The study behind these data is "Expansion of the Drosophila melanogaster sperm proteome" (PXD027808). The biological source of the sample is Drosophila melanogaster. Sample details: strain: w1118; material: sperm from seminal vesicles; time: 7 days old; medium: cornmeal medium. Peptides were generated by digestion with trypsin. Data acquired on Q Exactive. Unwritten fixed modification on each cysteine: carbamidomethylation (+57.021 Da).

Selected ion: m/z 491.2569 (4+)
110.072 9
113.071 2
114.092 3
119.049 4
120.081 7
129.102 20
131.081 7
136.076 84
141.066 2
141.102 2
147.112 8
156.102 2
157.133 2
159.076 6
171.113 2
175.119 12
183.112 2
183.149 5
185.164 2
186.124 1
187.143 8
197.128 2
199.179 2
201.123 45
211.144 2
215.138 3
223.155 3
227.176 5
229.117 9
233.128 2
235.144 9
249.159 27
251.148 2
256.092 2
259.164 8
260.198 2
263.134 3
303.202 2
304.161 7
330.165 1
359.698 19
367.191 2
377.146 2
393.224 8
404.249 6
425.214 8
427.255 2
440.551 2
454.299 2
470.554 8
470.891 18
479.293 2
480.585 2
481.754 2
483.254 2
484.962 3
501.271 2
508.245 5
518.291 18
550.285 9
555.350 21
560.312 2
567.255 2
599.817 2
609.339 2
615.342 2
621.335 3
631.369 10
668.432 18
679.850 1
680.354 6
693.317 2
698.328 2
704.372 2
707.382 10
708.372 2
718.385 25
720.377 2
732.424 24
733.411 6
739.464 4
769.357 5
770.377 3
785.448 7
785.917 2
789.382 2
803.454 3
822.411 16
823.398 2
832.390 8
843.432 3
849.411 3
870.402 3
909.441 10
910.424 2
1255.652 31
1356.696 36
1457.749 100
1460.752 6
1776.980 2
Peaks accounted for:
175.12: y1+ +R
304.16: y2+ +E
849.41: y6+
425.21: y6++
481.75: y7++ +I
550.29: y8++ +H
367.19: y8+++
599.82: y9++ +V
1255.65: y10+ +G
1356.70: y11+ +T
1457.75: y12+ +T
785.92: y13++ +I
843.43: y14++ +D
832.39: y6-NH3+
720.38: y12-H2O++
249.16: a2+
131.08: internal-TG-CO
141.07: internal-TG-H2O
159.08: internal-TG
183.15: internal-IP-CO
187.14: internal-IT-CO
197.13: internal-IT-H2O
201.12: internal-LD-CO
211.14: internal-IP
215.14: internal-IT
223.16: internal-HI-CO
229.12: internal-LD
251.15: internal-HI
330.17: internal-DIT
110.07: immonium H
136.08: immonium Y
Putative peptide: YLDITTGVHIPYREER
Est. probability: 99%
Calculated mass: 1961.0007 Da
Precursor error: -1.1 ppm
Explained intensity: 53%
Bonds covered: 11 of 15
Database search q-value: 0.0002
Protein match: non-specific serine/threonine protein kinase (Dmel\CG2577, Q9VYN5)
Position in protein: 164-179
Measured neutral mass: 1960.998 Da